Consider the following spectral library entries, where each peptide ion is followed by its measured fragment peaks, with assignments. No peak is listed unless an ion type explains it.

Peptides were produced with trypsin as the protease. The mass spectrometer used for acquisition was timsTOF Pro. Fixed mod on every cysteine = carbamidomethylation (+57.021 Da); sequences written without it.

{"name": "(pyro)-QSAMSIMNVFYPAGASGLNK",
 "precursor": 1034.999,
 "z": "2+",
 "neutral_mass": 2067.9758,
 "x": [384.187,401.148,431.263,470.168,488.182,518.289,573.270,583.252,589.326,601.262,646.350,732.304,796.431,814.439,818.349,846.346,928.388,945.413,977.505,1092.486,1124.570,1223.640,1255.554,1256.556,1337.681,1468.734],
 "relInt": [15,58,36,182,63,91,24,373,50,229,150,112,18,999,26,125,27,755,503,229,527,157,25,26,126,170],
 "label": ["int(PAGAS)","b(4)","y(4)","b(5)-H2O","b(5)","y(5)","a(6)","b(6)-H2O","y(6)","b(6)","y(7)","b(7)","y(9)-H2O","y(9)","a(8)","b(8)","b(9)-NH3","b(9)","y(10)","b(10)","y(11)","y(12)","b(11)","b(11)+i","y(13)","y(14)"]}
Conf.: 99%